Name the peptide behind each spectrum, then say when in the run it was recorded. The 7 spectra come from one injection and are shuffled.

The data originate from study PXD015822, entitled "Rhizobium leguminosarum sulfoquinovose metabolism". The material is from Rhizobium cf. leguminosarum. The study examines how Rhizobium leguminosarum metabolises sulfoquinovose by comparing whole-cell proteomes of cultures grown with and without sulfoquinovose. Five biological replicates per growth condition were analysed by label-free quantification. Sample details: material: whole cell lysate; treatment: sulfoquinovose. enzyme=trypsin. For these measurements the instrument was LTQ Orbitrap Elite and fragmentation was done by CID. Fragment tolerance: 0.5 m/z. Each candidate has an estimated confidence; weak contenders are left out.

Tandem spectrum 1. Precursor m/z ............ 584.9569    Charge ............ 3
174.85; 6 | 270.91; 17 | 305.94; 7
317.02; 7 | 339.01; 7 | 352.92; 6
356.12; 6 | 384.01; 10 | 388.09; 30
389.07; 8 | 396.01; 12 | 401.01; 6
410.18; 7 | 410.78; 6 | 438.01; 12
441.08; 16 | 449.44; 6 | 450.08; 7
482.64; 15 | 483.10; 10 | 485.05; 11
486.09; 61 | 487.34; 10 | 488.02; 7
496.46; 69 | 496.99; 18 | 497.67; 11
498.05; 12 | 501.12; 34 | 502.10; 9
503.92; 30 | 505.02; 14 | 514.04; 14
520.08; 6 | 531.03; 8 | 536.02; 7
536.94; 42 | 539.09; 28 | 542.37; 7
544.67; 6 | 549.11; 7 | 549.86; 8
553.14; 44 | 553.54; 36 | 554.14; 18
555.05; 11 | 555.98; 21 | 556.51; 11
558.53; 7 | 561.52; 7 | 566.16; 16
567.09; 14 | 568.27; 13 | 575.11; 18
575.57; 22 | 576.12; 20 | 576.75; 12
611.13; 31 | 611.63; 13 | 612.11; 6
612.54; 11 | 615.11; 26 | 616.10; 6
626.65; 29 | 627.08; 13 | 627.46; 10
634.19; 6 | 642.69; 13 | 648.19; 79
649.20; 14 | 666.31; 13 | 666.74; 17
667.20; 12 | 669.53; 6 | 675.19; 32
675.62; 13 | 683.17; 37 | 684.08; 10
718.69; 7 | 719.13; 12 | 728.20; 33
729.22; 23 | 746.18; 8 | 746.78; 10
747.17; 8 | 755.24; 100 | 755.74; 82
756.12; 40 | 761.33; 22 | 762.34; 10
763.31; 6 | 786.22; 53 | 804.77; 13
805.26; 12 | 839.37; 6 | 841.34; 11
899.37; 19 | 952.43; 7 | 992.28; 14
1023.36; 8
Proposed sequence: SGVC[Carbamidomethyl]QDHAHIFIAAAR
Certainty: 99%
Next best: none in contention
Explained peaks: 174.85: y1, 317.02: y3, 388.09: y4, 501.12: y5, 648.19: y6, 761.33: y7, 485.05: y9^2, 611.13: y11^2, 675.19: y12^2, 755.24: y13^2, 804.77: y14^2, 536.94: y14^3, 992.28: b9, 496.46: b9^2, 553.14: b10^2, 626.65: b11^2, 683.17: b12^2, 718.69: b13^2, 952.43: y9-17, 514.04: b5-18, 389.07: y4 isotope, 502.10: y5 isotope, 649.20: y6 isotope, 762.34: y7 isotope
tR = 32.1 min

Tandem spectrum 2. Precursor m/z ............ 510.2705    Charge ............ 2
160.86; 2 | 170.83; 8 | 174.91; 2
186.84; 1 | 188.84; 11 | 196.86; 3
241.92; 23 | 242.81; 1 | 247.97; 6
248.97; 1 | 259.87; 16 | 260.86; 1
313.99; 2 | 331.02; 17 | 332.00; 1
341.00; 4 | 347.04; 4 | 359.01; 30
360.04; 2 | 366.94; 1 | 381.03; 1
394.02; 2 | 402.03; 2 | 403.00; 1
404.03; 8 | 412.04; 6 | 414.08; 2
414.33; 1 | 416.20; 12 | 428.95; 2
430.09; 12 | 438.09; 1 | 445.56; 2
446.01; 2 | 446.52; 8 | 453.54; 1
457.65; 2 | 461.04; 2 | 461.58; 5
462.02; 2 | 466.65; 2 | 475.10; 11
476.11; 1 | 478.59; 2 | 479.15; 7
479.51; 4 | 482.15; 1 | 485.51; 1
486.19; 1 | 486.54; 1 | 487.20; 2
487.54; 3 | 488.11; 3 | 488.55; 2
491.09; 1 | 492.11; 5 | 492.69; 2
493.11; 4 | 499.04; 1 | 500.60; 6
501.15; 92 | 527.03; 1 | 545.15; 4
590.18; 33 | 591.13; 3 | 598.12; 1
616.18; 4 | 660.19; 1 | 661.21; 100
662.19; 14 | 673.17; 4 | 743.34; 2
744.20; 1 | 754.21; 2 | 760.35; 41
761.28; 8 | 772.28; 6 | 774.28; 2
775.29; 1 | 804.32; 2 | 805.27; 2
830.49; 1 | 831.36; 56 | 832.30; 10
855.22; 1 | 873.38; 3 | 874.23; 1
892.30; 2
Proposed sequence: STAVADAGVTK
Certainty: 99%
Next best: none in contention
Explained peaks: 247.97: y2, 347.04: y3, 404.03: y4, 475.10: y5, 590.18: y6, 661.21: y7, 760.35: y8, 831.36: y9, 416.20: y9^2, 466.65: y10^2, 188.84: b2, 259.87: b3, 359.01: b4, 430.09: b5, 545.15: b6, 616.18: b7, 673.17: b8, 772.28: b9, 873.38: b10, 170.83: b2-18, 241.92: b3-18, 341.00: b4-18, 412.04: b5-18, 160.86: a2, 331.02: a4 or y7^2, 501.15: parent-18^2, 360.04: b4 isotope, 476.11: y5 isotope, 591.13: y6 isotope, 662.19: y7 isotope, 761.28: y8 isotope, 832.30: y9 isotope, 874.23: b10 isotope
tR = 20.2 min

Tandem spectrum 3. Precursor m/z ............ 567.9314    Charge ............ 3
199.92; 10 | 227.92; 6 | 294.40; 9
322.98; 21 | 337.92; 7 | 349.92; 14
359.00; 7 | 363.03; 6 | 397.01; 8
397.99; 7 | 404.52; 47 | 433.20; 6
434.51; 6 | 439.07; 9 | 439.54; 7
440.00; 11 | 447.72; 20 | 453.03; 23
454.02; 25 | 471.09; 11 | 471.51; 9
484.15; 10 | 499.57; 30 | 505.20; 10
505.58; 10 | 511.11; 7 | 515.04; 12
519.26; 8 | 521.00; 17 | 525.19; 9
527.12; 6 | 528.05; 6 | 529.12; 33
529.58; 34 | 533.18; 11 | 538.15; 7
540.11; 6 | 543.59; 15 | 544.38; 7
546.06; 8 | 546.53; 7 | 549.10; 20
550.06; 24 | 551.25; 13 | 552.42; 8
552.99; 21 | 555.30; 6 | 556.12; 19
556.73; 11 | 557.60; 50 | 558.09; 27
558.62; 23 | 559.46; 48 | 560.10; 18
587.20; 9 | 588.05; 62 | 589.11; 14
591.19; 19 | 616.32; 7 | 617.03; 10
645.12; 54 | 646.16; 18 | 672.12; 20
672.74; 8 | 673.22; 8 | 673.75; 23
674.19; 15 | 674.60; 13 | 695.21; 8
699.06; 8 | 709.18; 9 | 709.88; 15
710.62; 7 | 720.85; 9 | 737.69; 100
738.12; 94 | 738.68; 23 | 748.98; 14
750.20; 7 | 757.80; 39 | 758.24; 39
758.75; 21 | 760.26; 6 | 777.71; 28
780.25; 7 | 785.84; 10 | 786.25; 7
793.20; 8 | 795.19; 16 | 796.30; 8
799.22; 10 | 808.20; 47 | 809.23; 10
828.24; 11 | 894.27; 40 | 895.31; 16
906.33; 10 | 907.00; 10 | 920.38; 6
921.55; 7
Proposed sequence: NLMDHIAVYGPDNDK
Certainty: 98%
Next best: none in contention
Explained peaks: 588.05: y5, 645.12: y6, 808.20: y7, 404.52: y7^2, 454.02: y8^2, 546.06: y10^2, 672.12: y12^2, 737.69: y13^2, 227.92: b2, 795.19: b7, 894.27: b8, 447.72: b8^2, 529.58: b9^2, 557.60: b10^2, 720.85: b13^2, 199.92: a2, 589.11: y5 isotope, 646.16: y6 isotope, 796.30: b7 isotope, 809.23: y7 isotope, 895.31: b8 isotope
tR = 57.2 min

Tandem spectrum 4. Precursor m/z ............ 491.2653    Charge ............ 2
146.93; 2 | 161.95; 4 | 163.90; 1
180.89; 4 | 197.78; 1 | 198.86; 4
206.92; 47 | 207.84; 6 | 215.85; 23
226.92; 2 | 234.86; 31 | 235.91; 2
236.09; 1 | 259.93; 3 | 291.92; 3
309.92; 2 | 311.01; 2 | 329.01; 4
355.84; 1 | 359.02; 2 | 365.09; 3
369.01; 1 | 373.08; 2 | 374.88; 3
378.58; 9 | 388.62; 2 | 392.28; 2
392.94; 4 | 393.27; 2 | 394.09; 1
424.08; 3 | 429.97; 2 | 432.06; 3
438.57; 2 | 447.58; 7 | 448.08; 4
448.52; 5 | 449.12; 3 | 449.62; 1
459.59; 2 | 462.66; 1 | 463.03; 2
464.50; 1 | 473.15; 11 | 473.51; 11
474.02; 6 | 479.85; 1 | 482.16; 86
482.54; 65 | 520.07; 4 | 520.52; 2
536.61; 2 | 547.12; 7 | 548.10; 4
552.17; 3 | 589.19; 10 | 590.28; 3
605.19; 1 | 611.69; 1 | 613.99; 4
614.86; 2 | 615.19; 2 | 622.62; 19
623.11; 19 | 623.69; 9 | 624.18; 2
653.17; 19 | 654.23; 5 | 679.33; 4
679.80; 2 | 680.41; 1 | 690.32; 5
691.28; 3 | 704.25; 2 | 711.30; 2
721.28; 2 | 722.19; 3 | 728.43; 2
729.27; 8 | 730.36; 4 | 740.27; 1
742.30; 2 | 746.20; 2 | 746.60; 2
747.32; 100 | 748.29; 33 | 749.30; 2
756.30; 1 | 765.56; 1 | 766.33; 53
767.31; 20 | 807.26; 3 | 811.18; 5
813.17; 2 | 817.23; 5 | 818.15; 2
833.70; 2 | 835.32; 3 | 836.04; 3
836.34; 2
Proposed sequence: SFGTTEVLK
Certainty: 98%
Next best: none in contention
Explained peaks: 589.19: y5, 690.32: y6, 747.32: y7, 234.86: b2, 291.92: b3, 392.94: b4, 623.11: b6, 722.19: b7, 835.32: b8, 729.27: y7-18, 704.25: b7-18, 817.23: b8-18, 206.92: a2, 807.26: a8, 482.16: parent-18^2, 590.28: y5 isotope, 748.29: y7 isotope, 818.15: b8-18 isotope
tR = 37.3 min

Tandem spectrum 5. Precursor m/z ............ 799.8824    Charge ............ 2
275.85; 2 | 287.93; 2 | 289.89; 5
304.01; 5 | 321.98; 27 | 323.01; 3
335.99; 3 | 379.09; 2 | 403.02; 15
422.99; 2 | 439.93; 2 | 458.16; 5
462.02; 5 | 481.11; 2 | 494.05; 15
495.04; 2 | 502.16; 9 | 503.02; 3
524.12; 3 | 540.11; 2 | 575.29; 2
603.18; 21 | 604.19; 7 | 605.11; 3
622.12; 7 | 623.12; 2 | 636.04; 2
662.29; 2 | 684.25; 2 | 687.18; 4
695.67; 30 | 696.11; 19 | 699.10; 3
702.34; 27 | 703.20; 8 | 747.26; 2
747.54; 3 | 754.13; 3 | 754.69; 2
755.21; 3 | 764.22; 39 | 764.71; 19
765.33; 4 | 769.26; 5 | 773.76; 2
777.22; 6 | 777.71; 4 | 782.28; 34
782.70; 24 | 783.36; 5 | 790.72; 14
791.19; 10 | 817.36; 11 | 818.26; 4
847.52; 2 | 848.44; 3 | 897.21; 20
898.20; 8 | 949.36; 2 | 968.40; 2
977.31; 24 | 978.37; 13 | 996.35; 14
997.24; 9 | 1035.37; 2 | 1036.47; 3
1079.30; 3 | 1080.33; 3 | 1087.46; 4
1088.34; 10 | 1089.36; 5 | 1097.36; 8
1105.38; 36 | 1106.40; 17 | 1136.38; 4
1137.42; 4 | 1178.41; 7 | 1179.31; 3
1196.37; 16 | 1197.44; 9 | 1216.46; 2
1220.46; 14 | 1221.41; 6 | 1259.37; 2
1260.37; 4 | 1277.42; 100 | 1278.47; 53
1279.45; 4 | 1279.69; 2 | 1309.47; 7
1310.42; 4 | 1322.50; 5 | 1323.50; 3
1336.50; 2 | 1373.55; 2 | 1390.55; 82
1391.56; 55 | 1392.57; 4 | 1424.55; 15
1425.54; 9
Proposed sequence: AHIGDQC[Carbamidomethyl]DVTVLDR
Certainty: 99%
Next best: none in contention
Explained peaks: 403.02: y3, 502.16: y4, 603.18: y5, 702.34: y6, 817.36: y7, 977.31: y8, 1105.38: y9, 1220.46: y10, 1277.42: y11, 1390.55: y12, 695.67: y12^2, 764.71: y13^2, 321.98: b3, 379.09: b4, 494.05: b5, 622.12: b6, 782.28: b7, 897.21: b8, 996.35: b9, 1097.36: b10, 1196.37: b11, 1309.47: b12, 1424.55: b13, 684.25: y6-18, 1087.46: y9-18, 1088.34: y9-17, 1259.37: y11-18, 1260.37: y11-17, 1373.55: y12-17, 304.01: b3-18, 1079.30: b10-18, 1178.41: b11-18, 790.72: parent-18^2, 495.04: b5 isotope, 503.02: y4 isotope, 623.12: b6 isotope, 703.20: y6 isotope, 818.26: y7 isotope, 898.20: b8 isotope, 978.37: y8 isotope, 997.24: b9 isotope, 1089.36: y9-17 isotope, 1106.40: y9 isotope, 1197.44: b11 isotope, 1221.41: y10 isotope, 1278.47: y11 isotope, 1310.42: b12 isotope, 1391.56: y12 isotope, 1425.54: b13 isotope
tR = 36.7 min

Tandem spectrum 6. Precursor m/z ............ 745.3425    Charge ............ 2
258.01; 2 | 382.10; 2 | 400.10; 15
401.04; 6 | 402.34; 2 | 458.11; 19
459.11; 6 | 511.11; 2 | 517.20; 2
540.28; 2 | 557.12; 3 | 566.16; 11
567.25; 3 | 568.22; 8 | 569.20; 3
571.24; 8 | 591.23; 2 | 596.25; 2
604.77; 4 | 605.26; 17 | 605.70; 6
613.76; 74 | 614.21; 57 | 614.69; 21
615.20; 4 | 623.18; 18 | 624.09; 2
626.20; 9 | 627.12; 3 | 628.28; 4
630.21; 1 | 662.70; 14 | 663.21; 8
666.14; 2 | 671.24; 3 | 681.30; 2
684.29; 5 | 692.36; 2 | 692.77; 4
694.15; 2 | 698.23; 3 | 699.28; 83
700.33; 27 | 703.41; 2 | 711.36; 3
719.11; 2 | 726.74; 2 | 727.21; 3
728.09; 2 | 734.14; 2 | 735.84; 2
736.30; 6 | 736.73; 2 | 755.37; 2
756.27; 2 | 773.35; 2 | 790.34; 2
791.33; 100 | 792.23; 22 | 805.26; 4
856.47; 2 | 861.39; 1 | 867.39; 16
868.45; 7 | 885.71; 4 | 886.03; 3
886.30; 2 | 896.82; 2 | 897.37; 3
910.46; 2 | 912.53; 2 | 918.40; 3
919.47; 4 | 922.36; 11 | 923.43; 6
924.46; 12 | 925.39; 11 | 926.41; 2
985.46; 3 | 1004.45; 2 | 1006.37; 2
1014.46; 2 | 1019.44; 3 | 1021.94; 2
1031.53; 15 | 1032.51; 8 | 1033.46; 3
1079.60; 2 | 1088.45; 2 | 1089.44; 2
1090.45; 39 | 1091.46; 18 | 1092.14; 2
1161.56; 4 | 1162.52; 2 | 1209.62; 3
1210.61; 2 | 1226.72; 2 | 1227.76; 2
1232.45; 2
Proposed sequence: KEAAPAMPAGPGMDF
Certainty: 99%
Next best: none in contention
Explained peaks: 566.16: y5, 623.18: y6, 694.15: y7, 791.33: y8, 922.36: y9, 1090.45: y11, 1161.56: y12, 1232.45: y13, 258.01: b2, 400.10: b4, 568.22: b6, 699.28: b7, 867.39: b9, 924.46: b10, 1209.62: b13, 662.70: b14^2, 605.26: b13^2 or y6-18, 736.30: parent-18^2, 567.25: y5 isotope, 569.20: b6 isotope, 624.09: y6 isotope, 700.33: b7 isotope, 792.23: y8 isotope, 868.45: b9 isotope, 923.43: y9 isotope, 1091.46: y11 isotope, 1162.52: y12 isotope, 1210.61: b13 isotope
tR = 63.8 min

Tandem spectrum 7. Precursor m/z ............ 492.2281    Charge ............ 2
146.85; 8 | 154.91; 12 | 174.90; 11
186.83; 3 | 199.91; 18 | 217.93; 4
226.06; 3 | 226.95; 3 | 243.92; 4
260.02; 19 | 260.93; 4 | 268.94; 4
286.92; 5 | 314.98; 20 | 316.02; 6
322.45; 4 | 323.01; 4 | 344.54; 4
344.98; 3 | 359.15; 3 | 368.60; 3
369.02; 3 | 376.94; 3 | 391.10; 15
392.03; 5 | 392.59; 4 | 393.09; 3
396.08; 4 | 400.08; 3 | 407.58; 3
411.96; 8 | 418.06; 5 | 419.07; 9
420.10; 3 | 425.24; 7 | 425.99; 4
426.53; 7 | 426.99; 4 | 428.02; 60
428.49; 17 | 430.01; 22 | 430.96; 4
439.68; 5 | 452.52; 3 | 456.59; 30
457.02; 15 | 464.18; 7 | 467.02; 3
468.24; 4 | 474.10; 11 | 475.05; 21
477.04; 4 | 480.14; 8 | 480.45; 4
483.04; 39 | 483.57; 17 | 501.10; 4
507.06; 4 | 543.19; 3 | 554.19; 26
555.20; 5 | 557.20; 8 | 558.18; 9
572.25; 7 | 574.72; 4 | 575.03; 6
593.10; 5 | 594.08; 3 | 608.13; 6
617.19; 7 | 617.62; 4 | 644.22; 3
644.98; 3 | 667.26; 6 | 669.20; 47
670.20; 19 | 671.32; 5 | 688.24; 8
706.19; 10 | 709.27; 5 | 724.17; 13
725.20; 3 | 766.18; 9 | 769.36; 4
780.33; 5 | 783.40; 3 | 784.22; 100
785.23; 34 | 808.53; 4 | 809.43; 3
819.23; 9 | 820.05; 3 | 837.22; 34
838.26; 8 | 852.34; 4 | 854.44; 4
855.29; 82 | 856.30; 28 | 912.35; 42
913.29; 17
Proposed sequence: AGADDYMLK
Certainty: 99%
Next best: none in contention
Explained peaks: 260.02: y2, 391.10: y3, 554.19: y4, 669.20: y5, 784.22: y6, 855.29: y7, 428.02: y7^2, 912.35: y8, 456.59: y8^2, 199.91: b3, 314.98: b4, 430.01: b5, 593.10: b6, 724.17: b7, 837.22: b8, 766.18: y6-18, 706.19: b7-18, 819.23: b8-18, 483.04: parent-18^2, 392.03: y3 isotope, 430.96: b5 isotope, 555.20: y4 isotope, 670.20: y5 isotope, 725.20: b7 isotope, 785.23: y6 isotope, 820.05: b8-18 isotope, 856.30: y7 isotope, 913.29: y8 isotope
tR = 34.6 min